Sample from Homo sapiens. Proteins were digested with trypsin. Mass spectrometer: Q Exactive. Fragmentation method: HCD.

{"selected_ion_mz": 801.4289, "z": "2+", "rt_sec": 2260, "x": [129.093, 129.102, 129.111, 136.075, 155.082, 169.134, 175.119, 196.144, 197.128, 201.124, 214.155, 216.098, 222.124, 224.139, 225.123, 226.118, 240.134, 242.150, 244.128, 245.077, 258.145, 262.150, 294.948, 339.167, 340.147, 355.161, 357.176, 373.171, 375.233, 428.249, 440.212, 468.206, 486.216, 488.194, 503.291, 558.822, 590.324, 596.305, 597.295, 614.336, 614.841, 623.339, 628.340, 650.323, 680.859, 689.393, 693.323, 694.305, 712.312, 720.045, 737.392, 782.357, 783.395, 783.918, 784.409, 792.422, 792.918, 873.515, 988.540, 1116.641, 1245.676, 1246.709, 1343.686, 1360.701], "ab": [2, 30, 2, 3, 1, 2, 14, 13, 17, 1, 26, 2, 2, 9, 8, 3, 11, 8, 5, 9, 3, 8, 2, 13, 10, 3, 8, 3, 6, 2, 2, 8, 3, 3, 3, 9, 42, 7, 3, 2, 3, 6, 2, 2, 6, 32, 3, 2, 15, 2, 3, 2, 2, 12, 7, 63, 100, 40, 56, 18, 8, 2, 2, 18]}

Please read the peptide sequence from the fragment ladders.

Precursor m/z 801.4289, charge 2+, neutral mass 1600.843 Da.

The y ions, taken from the C-terminus, build up from water plus a proton (19.018):
y1 175.119: +156.101 = R
y2 262.150: +87.031 = S
y3 375.233: +113.083 = L/I
y4 503.291: +128.058 = Q
y5 590.324: +87.033 = S
y6 689.393: +99.069 = V
y8 873.515: +184.122 = perhaps A + L/I (order unknown)
y9 988.540: +115.025 = D
y10 1116.641: +128.101 = K
y11 1245.676: +129.035 = E
y12 1360.701: +115.025 = D
From the final y ion to the full peptide (MH+): 241.15 = perhaps L/I + Q (order unknown)

The b series goes from the N-terminus, and its starting value is a proton (1.007):
b2 242.150: +241.143 = perhaps L/I + Q (order unknown)
b3 357.176: +115.026 = D
b4 486.216: +129.040 = E

These singly charged ions give only part of the sequence: <241.143>DEKD<184.122>VSQLSR. L = Leu or Ile.

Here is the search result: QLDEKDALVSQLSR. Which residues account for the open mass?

241.143 Da is QL, whose residues add up to 241.143.
184.122 Da is AL, whose residues add up to 184.121.
The whole peptide comes to 1600.842 Da, against 1600.843 measured.

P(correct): 99%
Peak identities: 792.92: parent-NH3^2+, 792.42: parent-H2O^2+, 988.54: y9, 590.32: y5, 873.52: y8, 689.39: y6, 214.16: a2, 1116.64: y10, 1360.70: y12, 712.31: b6-NH3, 175.12: y1, 339.17: b3-H2O, 240.13: internal EK-H2O, 340.15: b3-NH3, 245.08: internal DE, 558.82: y10^2+, 224.14: b2-H2O, 262.15: y2, 357.18: b3, 1245.68: y11, 468.21: b4-H2O, 242.15: b2, 225.12: b2-NH3, 596.31: b5-H2O, 623.34: y11^2+, 680.86: y12^2+, 375.23: y3, 244.13: internal KD, 503.29: y4, 373.17: internal DEK, 737.39: y13^2+, 355.16: internal DEK-H2O, 486.22: b4, 488.19: internal DEKD, 614.84: y11-H2O^2+ isotope, 258.15: internal EK, 216.10: internal SQ, 782.36: b7-H2O, 1343.69: y12-NH3, 614.34: y11-H2O^2+, 129.11: imm R, 428.25: y8-H2O^2+, 201.12: internal LS